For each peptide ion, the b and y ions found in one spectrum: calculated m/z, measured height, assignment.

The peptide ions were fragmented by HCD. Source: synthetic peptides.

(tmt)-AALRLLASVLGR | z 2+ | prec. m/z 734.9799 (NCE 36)
175.119 100 y1+
232.140 15 y2+
301.207 19 b1+
345.224 8 y3+
372.244 18 b2+
485.328 13 b3+
492.819 5 y9++
513.337 17 b8++
531.325 8 y5+
549.361 15 y10++
562.871 28 b9++
584.880 7 y11++
602.362 12 y6+
619.413 45 b10++
641.430 19 b4+
647.924 27 b11++
715.446 19 y7+
828.530 38 y8+
867.598 6 b6+
984.631 6 y9+
1025.667 19 b8+
1124.735 16 b9+
1237.819 13 b10+
1294.841 78 b11+

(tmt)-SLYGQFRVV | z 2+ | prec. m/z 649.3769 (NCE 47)
118.086 3 y1+
217.155 11 y2+
317.202 97 b1+
373.256 10 y3+
430.286 100 b2+
520.324 8 y4+
541.303 6 b7++
593.350 57 b3+
648.383 2 y5+
650.371 52 b4+
705.404 10 y6+
778.430 37 b5+
868.468 8 y7+
925.498 9 b6+
981.552 6 y8+

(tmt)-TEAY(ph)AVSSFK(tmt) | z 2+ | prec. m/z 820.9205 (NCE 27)
331.218 57 b1+
376.276 83 y1+
460.260 100 b2+
523.344 33 y2+
531.298 26 b3+
610.376 38 y3+
697.408 67 y4+
774.327 23 b4+
796.477 21 y5+
867.514 21 y6+
944.433 47 b6+
1031.465 15 b7+
1110.543 14 y7+
1181.581 51 y8+
1265.565 8 b9+
1310.623 12 y9+

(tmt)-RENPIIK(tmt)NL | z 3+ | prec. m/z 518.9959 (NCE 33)
132.102 3 y1+
193.639 4 b1++
246.145 12 y2+
258.161 27 b2++
315.182 58 b3++
358.747 2 y4++
363.708 43 b4++
386.271 7 b1+
420.250 100 b5++
463.815 8 y6++
476.793 48 b6++
515.314 2 b2+
603.403 68 y3+
629.357 7 b3+
655.421 13 b7++
712.443 3 b8++
716.487 64 y4+
829.571 3 y5+
839.494 6 b5+
926.624 12 y6+
952.578 4 b6+
1040.667 4 y7+

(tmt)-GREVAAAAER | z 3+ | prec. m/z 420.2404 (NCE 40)
175.119 100 y1+
222.150 32 b2++
286.671 20 b3++
304.162 9 y2+
371.724 14 b5++
375.199 27 y3+
407.243 43 b6++
442.761 53 b7++
446.236 49 y4+
478.280 25 b8++
517.273 54 y5+
542.801 13 b9++
588.310 60 y6+
687.378 14 y7+
813.478 12 b6+
816.421 12 y8+
884.515 7 b7+

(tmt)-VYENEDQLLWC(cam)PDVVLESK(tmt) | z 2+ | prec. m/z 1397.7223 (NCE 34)
329.239 39 b1+
376.276 24 y1+
463.308 65 y2+
492.302 22 b2+
592.350 41 y3+
621.345 25 b3+
705.434 61 y4+
735.387 17 b4+
804.503 35 y5+
864.430 22 b5+
903.571 43 y6+
979.457 84 b6+
1107.516 43 b7+
1115.651 100 y8+
1220.600 73 b8+
1275.682 83 y9+
1333.684 91 b9+
1461.761 51 y10+
1519.763 28 b10+
1574.845 26 y11+
1679.794 16 b11+

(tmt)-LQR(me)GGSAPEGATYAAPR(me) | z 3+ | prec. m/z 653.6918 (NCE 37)
189.135 27 y1+
286.187 21 y2+
296.166 2 y5++
321.218 7 b3++
343.254 10 b1+
349.729 4 b4++
357.224 21 y3+
378.240 3 b5++
421.756 23 b6++
428.262 47 y4+
457.274 34 b7++
471.313 10 b2+
505.801 8 b8++
523.767 30 y10++
559.285 5 y11++
570.322 53 b9++
591.325 42 y5+
598.833 46 b10++
634.351 63 b11++
684.875 100 b12++
692.373 45 y6+
744.881 3 y15++
763.410 15 y7+
766.407 38 b13++
801.925 44 b14++
808.911 6 y16++
820.431 64 y8+
837.444 21 b15++
842.505 6 b6+
913.542 22 b7+
949.474 25 y9+
1046.526 40 y10+
1117.564 6 y11+
1139.637 5 b9+
1196.658 3 b10+
1267.696 3 b11+
1318.639 5 y14+
1368.743 4 b12+

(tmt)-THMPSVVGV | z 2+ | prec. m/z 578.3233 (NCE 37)
118.086 5 y1+
175.108 15 y2+
274.176 7 y3+
331.218 7 b1+
348.689 13 b4++
392.205 92 b5++
441.739 12 b6++
468.277 59 b2+
491.273 2 b7++
599.317 100 b3+
696.370 1 b4+
783.402 17 b5+
882.471 13 b6+
981.539 2 b7+

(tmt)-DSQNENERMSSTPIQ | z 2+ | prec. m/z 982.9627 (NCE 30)
147.076 20 y1+
260.160 6 y2+
345.197 46 b1+
357.213 45 y3+
432.229 9 b2+
458.261 5 y4+
560.288 11 b3+
601.784 5 b8++
667.304 8 b9++
674.331 6 b4+
754.336 16 b11++
763.365 4 y7+
803.373 13 b5+
804.860 47 b12++
853.386 13 b13++
909.928 100 b14++
917.416 7 b6+
1046.459 14 b7+
1048.509 4 y9+
1162.552 12 y10+
1291.595 4 y11+
1405.638 6 y12+
1608.712 11 b12+
1620.728 20 y14+

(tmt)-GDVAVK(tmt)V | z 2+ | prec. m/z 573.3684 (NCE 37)
287.192 8 b1+
402.219 100 b2+
475.344 46 y2+
501.287 33 b3+
514.829 52 b6++
572.324 63 b4+
574.413 25 y3+
645.450 38 y4+
671.393 59 b5+
744.518 45 y5+
859.545 8 y6+

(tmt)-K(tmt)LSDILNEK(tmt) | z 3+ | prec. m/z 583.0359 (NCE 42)
294.218 6 b1++
350.760 3 b2++
376.276 16 y1+
394.276 4 b3++
451.789 100 b4++
505.318 9 y2+
508.331 11 b5++
564.873 6 b6++
587.428 4 b1+
619.361 17 y3+
621.895 5 b7++
686.416 2 b8++
732.445 9 y4+
845.529 5 y5+
902.571 11 b4+
1015.655 2 b5+
1047.588 1 y7+
1128.739 1 b6+
1160.672 2 y8+